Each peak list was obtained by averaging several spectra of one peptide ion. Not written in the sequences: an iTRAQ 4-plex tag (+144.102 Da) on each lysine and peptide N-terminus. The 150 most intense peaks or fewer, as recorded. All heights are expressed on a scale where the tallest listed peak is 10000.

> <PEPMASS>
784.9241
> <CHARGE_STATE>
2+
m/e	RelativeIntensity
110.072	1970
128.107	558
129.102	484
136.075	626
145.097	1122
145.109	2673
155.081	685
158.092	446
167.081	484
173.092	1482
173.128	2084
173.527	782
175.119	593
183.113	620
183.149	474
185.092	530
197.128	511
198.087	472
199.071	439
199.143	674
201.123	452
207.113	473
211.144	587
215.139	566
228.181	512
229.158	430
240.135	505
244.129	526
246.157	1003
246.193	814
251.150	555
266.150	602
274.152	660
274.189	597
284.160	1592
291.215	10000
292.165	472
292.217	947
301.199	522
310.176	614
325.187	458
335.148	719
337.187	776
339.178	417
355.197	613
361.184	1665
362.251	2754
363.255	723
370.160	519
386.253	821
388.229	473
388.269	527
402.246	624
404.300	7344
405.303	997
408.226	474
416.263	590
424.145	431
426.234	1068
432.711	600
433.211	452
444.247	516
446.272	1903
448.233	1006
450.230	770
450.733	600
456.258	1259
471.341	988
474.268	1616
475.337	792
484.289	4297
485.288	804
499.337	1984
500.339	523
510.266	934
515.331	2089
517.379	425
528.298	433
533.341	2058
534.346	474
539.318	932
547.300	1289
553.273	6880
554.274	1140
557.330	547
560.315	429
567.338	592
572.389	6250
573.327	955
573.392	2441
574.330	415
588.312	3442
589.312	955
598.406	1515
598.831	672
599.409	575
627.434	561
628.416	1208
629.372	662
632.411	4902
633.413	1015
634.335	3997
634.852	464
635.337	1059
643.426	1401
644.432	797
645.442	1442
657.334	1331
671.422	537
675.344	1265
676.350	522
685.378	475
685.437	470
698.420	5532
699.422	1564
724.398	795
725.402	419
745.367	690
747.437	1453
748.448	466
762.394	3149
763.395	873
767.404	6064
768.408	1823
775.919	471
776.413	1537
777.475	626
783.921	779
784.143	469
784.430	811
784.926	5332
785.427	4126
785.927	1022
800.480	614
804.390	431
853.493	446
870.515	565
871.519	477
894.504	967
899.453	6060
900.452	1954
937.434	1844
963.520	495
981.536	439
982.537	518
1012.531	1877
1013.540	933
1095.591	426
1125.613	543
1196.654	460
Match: ESLNSFDVELK
Posterior probability: 0.99
Alternatives: n/a
Mods: only the fixed ones
Formula: C64[13C]6H113N15[15N]2O23
Calculated monoisotopic mass: 1567.8337 Da
Intensity explained: 35%
Bond coverage: 10 of 10
Fragment ions: 145.109: whole tag | 246.157: a1 | 274.152: b1 | 274.189: y1-NH3 | 291.215: y1 | 292.217: y1 13C | 361.184: b2 | 404.300: y2 | 405.303: y2 13C | 446.272: a3 | 456.258: b3-H2O | 474.268: b3 | 515.331: y3-H2O | 533.341: y3 | 534.346: y3 13C | 560.315: a4 | 588.312: b4 | 589.312: b4 13C | 632.411: y4 | 633.413: y4 13C | 657.334: b5-H2O | 675.344: b5 | 676.350: b5 13C | 747.437: y5 | 748.448: y5 13C | 775.919: parent-H2O^2 | 776.413: parent-NH3^2 | 784.926: parent^2 | 785.427: parent^2 13C | 785.927: parent^2 13C2 | 894.504: y6 | 937.434: b7 | 963.520: y7-H2O | 981.536: y7 | 982.537: y7 13C | 1095.591: y8

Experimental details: Source species: Plasmodium falciparum. Acquired with HCD fragmentation.